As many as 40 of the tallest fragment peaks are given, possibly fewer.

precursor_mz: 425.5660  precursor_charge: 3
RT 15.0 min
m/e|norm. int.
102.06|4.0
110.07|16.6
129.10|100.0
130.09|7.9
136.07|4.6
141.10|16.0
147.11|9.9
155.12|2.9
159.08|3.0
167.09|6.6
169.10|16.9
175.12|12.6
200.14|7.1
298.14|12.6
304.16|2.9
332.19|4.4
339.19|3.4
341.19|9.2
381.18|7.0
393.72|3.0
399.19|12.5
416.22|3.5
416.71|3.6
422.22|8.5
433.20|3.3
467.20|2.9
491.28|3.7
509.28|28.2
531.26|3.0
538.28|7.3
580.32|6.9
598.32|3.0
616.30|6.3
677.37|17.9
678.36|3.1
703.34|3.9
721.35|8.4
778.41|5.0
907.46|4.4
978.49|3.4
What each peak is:
- y1, 147.11
- y2, 341.19
- y4, 509.28
- y5, 580.32
- y6, 677.37
- y6++, 339.19
- y7, 778.41
- y8, 907.46
- y9, 978.49
- y10++, 538.28
- b2, 200.14
- b6, 598.32
- y1-H2O, 129.10
- y1-NH3, 130.09
- internal PAE, 298.14
- internal PAET, 399.19
- internal PAPAH[Carbamidomethyl], 531.26
- E immonium, 102.06
- H immonium, 110.07
Likeliest peptide: AKPAETPAPAH[Carbamidomethyl]K
Certainty: fairly confident
PTMs: carbamidomethylation on H11
Theoretical neutral mass: 1273.6779 Da
Precursor mass error: -1.3 ppm
Matched intensity: 67%
Bond coverage: 9 of 11
Source protein: Dihydrolipoyllysine-residue succinyltransferase component of 2-oxoglutarate dehydrogenase complex, mitochondrial (Dlst, Q9D2G2)
Position in protein: 154-165
Protein's organism: Mus musculus
Observed mass: 1273.676 Da
Order not fixed by the main ion series: A1-K2, P9-A10

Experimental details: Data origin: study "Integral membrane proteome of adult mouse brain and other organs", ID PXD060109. Sample species: Mus musculus. The sample: genotype: wild type; material: bladder; extract: integral membrane fraction (carbonate-extracted); time: adult. Enzymatic digestion was performed using trypsin.